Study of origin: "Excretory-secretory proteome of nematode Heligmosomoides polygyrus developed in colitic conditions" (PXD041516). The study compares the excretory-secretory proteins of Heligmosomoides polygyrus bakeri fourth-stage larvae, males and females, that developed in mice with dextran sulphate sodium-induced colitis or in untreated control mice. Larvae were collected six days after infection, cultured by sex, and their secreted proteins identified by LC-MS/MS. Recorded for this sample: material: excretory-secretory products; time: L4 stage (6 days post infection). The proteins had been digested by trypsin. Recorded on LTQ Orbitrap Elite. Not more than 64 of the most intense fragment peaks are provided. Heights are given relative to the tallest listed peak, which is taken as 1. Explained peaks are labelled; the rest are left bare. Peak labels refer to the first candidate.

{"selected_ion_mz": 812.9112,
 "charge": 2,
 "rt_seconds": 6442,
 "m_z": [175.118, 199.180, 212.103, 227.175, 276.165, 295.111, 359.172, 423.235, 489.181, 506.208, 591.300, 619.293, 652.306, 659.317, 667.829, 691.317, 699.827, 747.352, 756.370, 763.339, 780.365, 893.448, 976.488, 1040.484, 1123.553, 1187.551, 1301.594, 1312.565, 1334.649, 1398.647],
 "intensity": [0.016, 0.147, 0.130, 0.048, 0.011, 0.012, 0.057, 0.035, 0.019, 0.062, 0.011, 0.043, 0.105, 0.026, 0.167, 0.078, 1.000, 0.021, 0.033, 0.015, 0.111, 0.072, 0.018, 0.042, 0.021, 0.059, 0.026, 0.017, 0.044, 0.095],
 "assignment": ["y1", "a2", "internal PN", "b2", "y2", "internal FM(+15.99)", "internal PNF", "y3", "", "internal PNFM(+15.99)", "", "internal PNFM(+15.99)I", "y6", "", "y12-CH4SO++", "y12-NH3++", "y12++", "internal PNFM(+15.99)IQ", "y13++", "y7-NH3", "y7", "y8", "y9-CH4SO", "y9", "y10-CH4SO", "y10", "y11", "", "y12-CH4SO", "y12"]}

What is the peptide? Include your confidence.
IIPNFM(+15.99)IQGGDFTR
ID confidence: secure, 99%

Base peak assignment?
m/z 699.827 is labelled y12++, which refers to the last 12 residues (PNFMIQGGDFTR), charge 2+.

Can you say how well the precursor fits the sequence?
Calc. m/z 812.9112, error 0.0 ppm.